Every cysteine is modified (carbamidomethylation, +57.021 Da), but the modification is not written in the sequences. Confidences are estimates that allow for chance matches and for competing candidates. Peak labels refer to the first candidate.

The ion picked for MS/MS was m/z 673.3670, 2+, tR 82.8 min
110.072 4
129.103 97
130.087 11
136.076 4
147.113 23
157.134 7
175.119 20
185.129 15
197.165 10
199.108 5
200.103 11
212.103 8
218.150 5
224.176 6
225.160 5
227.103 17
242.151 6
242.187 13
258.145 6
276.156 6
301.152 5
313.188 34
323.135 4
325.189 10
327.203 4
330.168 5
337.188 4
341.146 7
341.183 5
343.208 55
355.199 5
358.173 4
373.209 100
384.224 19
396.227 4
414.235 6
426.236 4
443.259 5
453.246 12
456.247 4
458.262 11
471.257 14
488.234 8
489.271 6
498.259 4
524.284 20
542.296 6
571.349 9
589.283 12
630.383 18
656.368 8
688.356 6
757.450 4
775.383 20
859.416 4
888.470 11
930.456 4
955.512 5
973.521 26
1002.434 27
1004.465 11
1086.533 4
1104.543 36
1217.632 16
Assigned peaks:
147.113	y1 +K
276.156	y2 +E
373.209	y3 +P
488.234	y4 +D
589.283	y5 +T
688.356	y6 +V
775.383	y7 +S
888.470	y8 +I
1104.543	y10 +TD
1217.632	y11 +L
242.187	b2 +KL
458.262	b4 +TD
571.349	b5 +I
757.450	b7 +SV
973.521	b9 +TD
129.103	y1-H2O
130.087	y1-NH3
258.145	y2-H2O
355.199	y3-H2O
1086.533	y10-H2O
224.176	b2-H2O
225.160	b2-NH3
955.512	b9-H2O
330.168	int. LTD
Potential peptides:
- KLTDISVTDPEK | near certain
Calculated mass: 1344.7137 Da
Backbone bonds with an ion: 10 of 11
Neutral mass: 1344.719 Da
Order not shown by the fragments: T3-D4

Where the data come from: Material from Homo sapiens was analysed. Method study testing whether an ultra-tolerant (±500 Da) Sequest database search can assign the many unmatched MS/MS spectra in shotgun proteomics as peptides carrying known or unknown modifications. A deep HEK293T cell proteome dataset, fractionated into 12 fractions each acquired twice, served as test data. Sample details: strain: HEK293T; material: cells; method: Q Exactive, data-dependent MS/MS. Fragmentation | HCD.